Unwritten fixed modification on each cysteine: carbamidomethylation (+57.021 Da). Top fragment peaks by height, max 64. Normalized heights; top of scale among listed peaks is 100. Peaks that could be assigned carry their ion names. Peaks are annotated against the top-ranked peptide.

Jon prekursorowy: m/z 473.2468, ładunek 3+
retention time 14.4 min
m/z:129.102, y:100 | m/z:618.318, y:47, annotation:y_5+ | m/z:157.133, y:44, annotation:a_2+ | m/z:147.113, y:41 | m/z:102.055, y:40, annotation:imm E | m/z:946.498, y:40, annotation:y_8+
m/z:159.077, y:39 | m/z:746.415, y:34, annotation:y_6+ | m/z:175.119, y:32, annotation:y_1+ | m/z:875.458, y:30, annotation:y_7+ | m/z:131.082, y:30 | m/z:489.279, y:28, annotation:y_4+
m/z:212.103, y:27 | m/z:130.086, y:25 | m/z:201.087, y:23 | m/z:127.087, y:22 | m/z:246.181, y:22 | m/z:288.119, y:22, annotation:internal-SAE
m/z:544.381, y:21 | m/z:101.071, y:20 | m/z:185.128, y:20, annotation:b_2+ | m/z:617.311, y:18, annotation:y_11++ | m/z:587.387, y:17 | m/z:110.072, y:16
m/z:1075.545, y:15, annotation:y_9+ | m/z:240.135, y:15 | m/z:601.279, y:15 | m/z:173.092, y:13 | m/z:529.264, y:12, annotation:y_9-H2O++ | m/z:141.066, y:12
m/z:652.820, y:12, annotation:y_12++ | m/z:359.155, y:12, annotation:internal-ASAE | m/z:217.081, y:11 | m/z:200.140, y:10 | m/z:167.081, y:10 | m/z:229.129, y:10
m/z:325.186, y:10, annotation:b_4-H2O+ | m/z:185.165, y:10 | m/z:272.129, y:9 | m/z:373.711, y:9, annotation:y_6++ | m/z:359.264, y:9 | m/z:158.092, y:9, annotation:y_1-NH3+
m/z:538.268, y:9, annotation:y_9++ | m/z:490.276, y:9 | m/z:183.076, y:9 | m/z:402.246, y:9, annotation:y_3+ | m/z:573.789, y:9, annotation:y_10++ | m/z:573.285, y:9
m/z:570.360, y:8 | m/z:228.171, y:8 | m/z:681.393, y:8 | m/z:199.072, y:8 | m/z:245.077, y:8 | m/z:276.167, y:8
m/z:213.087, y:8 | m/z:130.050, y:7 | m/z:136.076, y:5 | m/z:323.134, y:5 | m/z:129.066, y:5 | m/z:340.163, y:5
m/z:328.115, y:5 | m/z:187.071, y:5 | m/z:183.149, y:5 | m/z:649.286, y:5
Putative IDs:
1. IASAEAEKESLNR | 0.99
PTMs: none
Formula: C58H100N18O23
Calculated mass: 1416.7209 Da
Precursor error: -1.6 ppm
Backbone bonds with an ion: 11 of 12
From protein: Nucleoprotein TPR/MLP1 domain-containing protein (PHATRDRAFT_35556, B7FZR5)
Location: 1266-1278
Species: Phaeodactylum tricornutum
Observed mass: 1416.719 Da

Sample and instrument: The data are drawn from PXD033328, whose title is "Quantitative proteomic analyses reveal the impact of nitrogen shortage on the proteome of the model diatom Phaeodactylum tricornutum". Taxonomy: Phaeodactylum tricornutum. Recorded for this sample: strain: Pt1 CCMP2561; material: cells; time: 7 days. The digestion used trypsin. Data were collected with HCD fragmentation on Q Exactive HF.